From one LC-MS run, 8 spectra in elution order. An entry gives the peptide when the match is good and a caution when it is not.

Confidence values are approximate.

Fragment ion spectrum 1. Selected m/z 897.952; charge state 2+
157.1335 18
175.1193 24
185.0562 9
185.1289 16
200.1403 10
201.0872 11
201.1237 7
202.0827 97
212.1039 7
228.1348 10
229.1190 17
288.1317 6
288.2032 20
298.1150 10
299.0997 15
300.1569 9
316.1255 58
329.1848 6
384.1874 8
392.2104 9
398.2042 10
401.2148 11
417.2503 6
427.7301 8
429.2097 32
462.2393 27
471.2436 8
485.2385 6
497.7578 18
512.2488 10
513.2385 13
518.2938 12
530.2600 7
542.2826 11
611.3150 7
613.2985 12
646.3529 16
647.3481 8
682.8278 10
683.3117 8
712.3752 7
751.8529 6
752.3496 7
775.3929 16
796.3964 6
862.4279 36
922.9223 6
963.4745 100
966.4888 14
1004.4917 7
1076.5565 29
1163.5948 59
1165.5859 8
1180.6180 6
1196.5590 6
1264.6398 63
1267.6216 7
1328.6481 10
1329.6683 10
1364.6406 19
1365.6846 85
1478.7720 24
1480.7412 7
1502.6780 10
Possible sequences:
1. NSNLTTSITSEQTEIR at M+1 0.99
Modifications: none
Monoisotopic mass: 1792.8803 Da
Source protein: Activating transcription factor 7-interacting protein 2 (Atf7ip2, Q3UL97)
Taxon: Mus musculus
What each peak is: 175.1193 y1 +R; 288.2032 y2 +I; 417.2503 y3 +E; 518.2938 y4 +T; 646.3529 y5 +Q; 775.3929 y6 +E; 862.4279 y7 +S; 963.4745 y8 +T; 1076.5565 y9 +I; 1163.5948 y10 +S; 1264.6398 y11 +T; 1365.6846 y12 +T; 1478.7720 y13 +L; 202.0827 b2 +NS; 316.1255 b3 +N; 429.2097 b4 +L; 530.2600 b5 +T; 185.0562 b2-NH3; 298.1150 b3-H2O; 299.0997 b3-NH3; 512.2488 b5-H2O; 613.2985 b6-H2O; 288.1317 a3; 401.2148 a4; 200.1403 internal-NL-CO; 201.1237 internal-SI; 228.1348 internal-NL; 329.1848 internal-NLT

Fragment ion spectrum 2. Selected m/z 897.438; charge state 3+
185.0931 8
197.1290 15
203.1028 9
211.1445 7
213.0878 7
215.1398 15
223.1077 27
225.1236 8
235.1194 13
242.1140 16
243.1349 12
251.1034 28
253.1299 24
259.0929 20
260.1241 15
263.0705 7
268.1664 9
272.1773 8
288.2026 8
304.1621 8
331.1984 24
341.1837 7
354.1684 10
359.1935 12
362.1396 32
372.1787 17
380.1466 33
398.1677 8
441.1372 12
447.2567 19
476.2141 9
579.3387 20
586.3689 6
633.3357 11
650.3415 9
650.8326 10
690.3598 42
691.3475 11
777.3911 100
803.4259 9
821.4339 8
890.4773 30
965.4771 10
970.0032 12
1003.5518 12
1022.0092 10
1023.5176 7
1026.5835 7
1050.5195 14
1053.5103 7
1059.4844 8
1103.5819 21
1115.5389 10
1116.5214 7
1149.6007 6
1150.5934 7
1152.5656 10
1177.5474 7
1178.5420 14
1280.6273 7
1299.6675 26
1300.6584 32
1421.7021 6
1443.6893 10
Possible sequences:
1. VDM(ox)VWIVGGSSVYQEAMNQPGHLR at M+1 0.90
Modifications: oxidation on M3
Monoisotopic mass: 2688.2788 Da
Source protein: Dihydrofolate reductase (Dhfr, P00375)
Taxon: Mus musculus
What each peak is: 288.2026 y2 +LR; 579.3387 y5 +PGH; 821.4339 y7 +NQ; 1023.5176 y9 +AM; 1152.5656 y10 +E; 1280.6273 y11 +Q; 1443.6893 y12 +Y; 965.4771 y18++; 1022.0092 y19++ +I; 362.1396 b3 +VDM(ox); 690.3598 y6-NH3

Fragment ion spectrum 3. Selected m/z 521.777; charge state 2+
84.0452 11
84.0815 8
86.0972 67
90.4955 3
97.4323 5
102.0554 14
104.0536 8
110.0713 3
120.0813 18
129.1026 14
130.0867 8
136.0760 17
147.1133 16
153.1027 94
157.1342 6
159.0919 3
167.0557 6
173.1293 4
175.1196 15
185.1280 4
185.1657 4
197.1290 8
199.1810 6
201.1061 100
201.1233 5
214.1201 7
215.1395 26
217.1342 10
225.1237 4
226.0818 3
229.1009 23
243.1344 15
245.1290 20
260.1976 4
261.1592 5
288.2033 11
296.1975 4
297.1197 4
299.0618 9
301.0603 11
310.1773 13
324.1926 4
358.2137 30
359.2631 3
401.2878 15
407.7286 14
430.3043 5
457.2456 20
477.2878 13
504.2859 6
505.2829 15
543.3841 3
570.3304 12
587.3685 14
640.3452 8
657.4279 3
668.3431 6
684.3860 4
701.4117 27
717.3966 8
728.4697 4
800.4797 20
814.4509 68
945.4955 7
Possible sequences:
1. PMPFLFYK 0.99
Modifications: none
Monoisotopic mass: 1041.5358 Da
Source protein: Lymphocyte antigen 6K (Ly6k, Q9CWP4)
Taxon: Mus musculus
What each peak is: 147.1133 y1 +K; 310.1773 y2 +Y; 457.2456 y3 +F; 570.3304 y4 +L; 717.3966 y5 +F; 814.4509 y6 +P; 407.7286 y6++; 945.4955 y7 +M; 229.1009 b2 +PM; 129.1026 y1-H2O; 130.0867 y1-NH3; 201.1061 a2; 217.1342 internal-PF-CO; 245.1290 internal-PF; 261.1592 internal-FL; 358.2137 internal-PFL; 505.2829 internal-PFLF; 668.3431 internal-PFLFY; 84.0815 K-NH3 immonium; 86.0972 L/I immonium; 104.0536 M immonium; 120.0813 F immonium; 136.0760 Y immonium

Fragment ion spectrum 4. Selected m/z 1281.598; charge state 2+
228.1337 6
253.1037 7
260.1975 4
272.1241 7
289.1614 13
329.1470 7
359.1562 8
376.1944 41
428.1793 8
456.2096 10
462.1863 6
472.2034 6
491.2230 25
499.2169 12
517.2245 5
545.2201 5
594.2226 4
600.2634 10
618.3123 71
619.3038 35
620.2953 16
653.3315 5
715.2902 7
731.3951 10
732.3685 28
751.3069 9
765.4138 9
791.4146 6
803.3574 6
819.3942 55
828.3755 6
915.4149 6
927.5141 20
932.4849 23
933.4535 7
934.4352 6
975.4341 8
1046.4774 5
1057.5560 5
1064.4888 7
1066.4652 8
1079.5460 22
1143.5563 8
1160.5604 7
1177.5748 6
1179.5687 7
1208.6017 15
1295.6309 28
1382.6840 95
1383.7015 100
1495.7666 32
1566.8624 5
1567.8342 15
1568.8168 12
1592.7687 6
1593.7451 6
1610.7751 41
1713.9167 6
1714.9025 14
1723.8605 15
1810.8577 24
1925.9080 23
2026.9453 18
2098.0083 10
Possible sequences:
1. STTSSATDSLDLSSEFLSLQDSGGR at M+1 0.99
Modifications: none
Monoisotopic mass: 2560.1776 Da
Source protein: ATPase family AAA domain-containing protein 2 (Atad2, G3X963)
Taxon: Mus musculus
What each peak is: 289.1614 y3 +GGR; 376.1944 y4 +S; 491.2230 y5 +D; 732.3685 y7 +LQ; 819.3942 y8 +S; 932.4849 y9 +L; 1079.5460 y10 +F; 1208.6017 y11 +E; 1295.6309 y12 +S; 1382.6840 y13 +S; 1495.7666 y14 +L; 1610.7751 y15 +D; 1723.8605 y16 +L; 1810.8577 y17 +S; 1925.9080 y18 +D; 2026.9453 y19 +T; 2098.0083 y20 +A; 751.3069 b8; 1066.4652 b11 +SLD; 1592.7687 y15-H2O; 1593.7451 y15-NH3; 272.1241 b3-H2O; 359.1562 b4-H2O; 517.2245 b6-H2O

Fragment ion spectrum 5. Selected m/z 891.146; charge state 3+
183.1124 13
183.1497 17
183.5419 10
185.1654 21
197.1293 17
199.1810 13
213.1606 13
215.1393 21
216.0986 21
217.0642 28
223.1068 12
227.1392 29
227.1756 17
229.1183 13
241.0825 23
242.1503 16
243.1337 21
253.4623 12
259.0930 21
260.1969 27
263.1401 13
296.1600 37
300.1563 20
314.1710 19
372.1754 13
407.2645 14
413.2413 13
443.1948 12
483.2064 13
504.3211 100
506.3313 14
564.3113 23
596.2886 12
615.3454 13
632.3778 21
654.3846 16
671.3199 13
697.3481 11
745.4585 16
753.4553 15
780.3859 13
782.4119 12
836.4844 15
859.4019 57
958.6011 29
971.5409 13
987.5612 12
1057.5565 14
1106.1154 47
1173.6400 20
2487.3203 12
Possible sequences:
1. ILQAEVVTVSQEAEWNQIQPFLK at M+1 0.90
Modifications: none
Monoisotopic mass: 2669.4065 Da
Source protein: Exonuclease 3'-5' domain-containing protein 2 (Exd2, Q8VEG4)
Taxon: Mus musculus
What each peak is: 260.1969 y2 +LK; 407.2645 y3 +F; 504.3211 y4 +P; 632.3778 y5 +Q; 745.4585 y6 +I; 987.5612 y8 +NQ; 1173.6400 y9 +W; 227.1756 b2 +IL; 654.3846 b6; 753.4553 b7 +V; 615.3454 y5-NH3; 836.4844 b8-H2O; 199.1810 a2; 300.1563 internal-AEV

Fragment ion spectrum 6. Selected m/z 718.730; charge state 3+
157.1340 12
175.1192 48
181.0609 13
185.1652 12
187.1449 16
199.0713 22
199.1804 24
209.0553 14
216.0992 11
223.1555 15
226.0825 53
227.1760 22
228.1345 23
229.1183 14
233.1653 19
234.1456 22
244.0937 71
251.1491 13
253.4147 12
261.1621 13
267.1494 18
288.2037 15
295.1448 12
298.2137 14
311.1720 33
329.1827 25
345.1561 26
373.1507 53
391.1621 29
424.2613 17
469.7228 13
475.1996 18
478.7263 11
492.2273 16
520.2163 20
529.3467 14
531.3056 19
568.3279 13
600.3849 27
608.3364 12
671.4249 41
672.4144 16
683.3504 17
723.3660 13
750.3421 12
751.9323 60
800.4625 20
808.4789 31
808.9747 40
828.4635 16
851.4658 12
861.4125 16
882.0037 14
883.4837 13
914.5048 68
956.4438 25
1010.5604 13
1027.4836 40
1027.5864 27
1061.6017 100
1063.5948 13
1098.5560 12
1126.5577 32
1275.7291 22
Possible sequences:
1. ENFFLGGITLPLKDFNLSK at M+1 0.99
Modifications: none
Monoisotopic mass: 2152.1568 Da
Source protein: Phosphatidylinositol 4-phosphate 3-kinase C2 domain-containing subunit alpha (Pik3c2a, Q61194)
Taxon: Mus musculus
What each peak is: 234.1456 y2 +SK; 608.3364 y5 +FNL; 723.3660 y6 +D; 851.4658 y7 +K; 1061.6017 y9 +PL; 531.3056 y9++; 1275.7291 y11 +TL; 751.9323 y14++ +GGI; 808.4789 y15++ +L; 882.0037 y16++ +F; 244.0937 b2 +EN; 391.1621 b3 +F; 226.0825 b2-H2O; 373.1507 b3-H2O; 520.2163 b4-H2O; 861.4125 b8-NH3; 216.0992 a2; 228.1345 internal-LGG; 329.1827 internal-GGIT; 808.9747 y15++ isotope

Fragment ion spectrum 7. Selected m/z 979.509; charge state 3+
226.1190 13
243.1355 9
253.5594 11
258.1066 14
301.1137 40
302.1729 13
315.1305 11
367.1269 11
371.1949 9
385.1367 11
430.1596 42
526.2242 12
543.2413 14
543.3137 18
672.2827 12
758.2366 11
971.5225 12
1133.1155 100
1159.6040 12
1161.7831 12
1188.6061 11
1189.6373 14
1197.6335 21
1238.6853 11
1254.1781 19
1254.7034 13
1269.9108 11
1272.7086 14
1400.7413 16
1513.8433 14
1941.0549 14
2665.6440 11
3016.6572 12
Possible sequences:
1. DGQELEPQVGEQLLQLW(diox)ERLPLGEK 0.35
What each peak is: 543.3137 y5; 1159.6040 y9; 1272.7086 y10 +L; 1400.7413 y11 +Q; 1513.8433 y12 +L; 1941.0549 y16; 1133.1155 y19++ +PQV; 1197.6335 y20++ +E; 1254.1781 y21++ +L; 301.1137 b3 +DGQ; 430.1596 b4 +E; 543.2413 b5 +L; 672.2827 b6 +E; 1254.7034 y10-H2O; 526.2242 b5-NH3; 1188.6061 b20-H2O++; 226.1190 internal-PQ; 243.1355 internal-EL; 258.1066 internal-QE; 315.1305 internal-GQE; 371.1949 internal-QEL

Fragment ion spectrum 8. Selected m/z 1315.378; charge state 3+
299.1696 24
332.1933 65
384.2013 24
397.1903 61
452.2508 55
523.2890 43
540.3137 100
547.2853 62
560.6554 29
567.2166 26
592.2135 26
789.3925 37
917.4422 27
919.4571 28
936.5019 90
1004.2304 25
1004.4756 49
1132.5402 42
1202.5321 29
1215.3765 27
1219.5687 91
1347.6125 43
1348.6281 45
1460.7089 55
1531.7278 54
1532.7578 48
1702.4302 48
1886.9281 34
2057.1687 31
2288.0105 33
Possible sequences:
1. QGLLGAPPAMPLLSGPALSTALLQLALQSQSQNQSQGQK at M+2 0.50
2. QGLLGAPPAMPLLSGPALSTALLQ(deam)LALQSQSQNQSQGQK at M+1 0.40
The 1 Da shift has two readings: isotope or deamidation.
What each peak is (first sequence): 332.1933 y3 +GQK; 547.2853 y5 +SQ; 789.3925 y7 +NQ; 917.4422 y8 +Q; 1004.4756 y9 +S; 1132.5402 y10 +Q; 1219.5687 y11 +S; 1347.6125 y12 +Q; 1460.7089 y13 +L; 1531.7278 y14 +A; 299.1696 b3 +QGL; 540.3137 b6 +LGA; 936.5019 b10; 2057.1687 b22; 1202.5321 y11-NH3; 452.2508 b5-NH3; 523.2890 b6-NH3; 919.4571 b10-NH3; 397.1903 internal-PPAM

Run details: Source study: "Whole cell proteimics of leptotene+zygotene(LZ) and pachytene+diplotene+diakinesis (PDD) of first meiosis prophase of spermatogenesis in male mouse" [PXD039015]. Sample: Mus musculus. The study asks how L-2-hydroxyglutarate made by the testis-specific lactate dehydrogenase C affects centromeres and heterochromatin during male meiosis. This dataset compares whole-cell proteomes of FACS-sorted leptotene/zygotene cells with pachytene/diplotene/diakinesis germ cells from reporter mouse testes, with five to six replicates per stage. The enzyme used for digestion was trypsin. Fragmentation was carried out by HCD, with Q Exactive Plus as the instrument.